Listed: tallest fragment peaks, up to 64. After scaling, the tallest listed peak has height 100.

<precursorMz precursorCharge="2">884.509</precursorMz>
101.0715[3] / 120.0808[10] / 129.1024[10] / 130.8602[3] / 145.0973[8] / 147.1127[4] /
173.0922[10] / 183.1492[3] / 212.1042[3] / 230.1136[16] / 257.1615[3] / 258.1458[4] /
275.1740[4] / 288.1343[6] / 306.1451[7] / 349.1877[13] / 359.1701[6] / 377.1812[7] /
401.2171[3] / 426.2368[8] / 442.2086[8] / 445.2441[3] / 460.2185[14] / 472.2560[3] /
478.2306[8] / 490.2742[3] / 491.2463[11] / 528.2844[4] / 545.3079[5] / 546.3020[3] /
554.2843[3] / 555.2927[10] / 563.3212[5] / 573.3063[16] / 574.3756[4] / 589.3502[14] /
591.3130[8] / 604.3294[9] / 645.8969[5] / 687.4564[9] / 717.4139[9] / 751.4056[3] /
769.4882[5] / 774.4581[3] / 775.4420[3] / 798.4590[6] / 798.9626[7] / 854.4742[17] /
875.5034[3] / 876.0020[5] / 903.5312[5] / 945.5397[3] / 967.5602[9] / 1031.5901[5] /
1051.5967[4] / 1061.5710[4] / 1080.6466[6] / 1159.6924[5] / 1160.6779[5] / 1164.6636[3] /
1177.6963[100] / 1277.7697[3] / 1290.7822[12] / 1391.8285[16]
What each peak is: 147.11: y1, 275.17: y2, 491.25: y4, 604.33: y5, 717.41: y6, 854.47: y7, 967.56: y8, 1080.65: y9, 1177.70: y10, 589.35: y10²⁺, 1290.78: y11, 645.90: y11²⁺, 1391.83: y12, 798.46: y14²⁺, 173.09: b2, 230.11: b3, 377.18: b4, 478.23: b5, 591.31: b6, 1051.60: b10, 1164.66: b11, 1277.77: b12, 129.10: y1-H2O, 257.16: y2-H2O, 258.15: y2-NH3, 1159.69: y10-H2O, 1160.68: y10-NH3, 212.10: b3-H2O, 359.17: b4-H2O, 460.22: b5-H2O, 573.31: b6-H2O, 145.10: a2, 349.19: a4, 563.32: a6, 875.50: prec-H2O²⁺, 876.00: prec-NH3²⁺, 288.13: internal-GFT-H2O, 306.15: internal-GFT, 574.38: internal-PLLHL, 687.46: internal-PLLHLL, 101.07: imm Q, 120.08: imm F, 798.96: y14²⁺ iso1
Candidates, best first: {"TAGFTLPLLHLLSEQK": "99%"}
Modified residues: none | Chemical formula: C82H134N20O23 | Calculated mass: 1766.9931 Da | Cleavages seen: 13 of 15 | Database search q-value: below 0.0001 | Protein: DEAD-box ATP-dependent RNA helicase RhpA (Celly_0063, F0RFF6) | Residues: 52-67 | Measured neutral mass: 1767.003 Da | Stretches of unproven order: T1-A2, S13-E14

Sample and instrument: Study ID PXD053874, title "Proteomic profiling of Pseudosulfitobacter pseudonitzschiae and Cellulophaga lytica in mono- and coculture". The study covers Cellulophaga lytica and Pseudosulfitobacter pseudonitzschiae. Sample details: material: cells from agar colonies; medium: RMAR agar (1.2% agar). Protease: trypsin. The peptide ions were fragmented by HCD; the mass spectrometer was Orbitrap Exploris 480.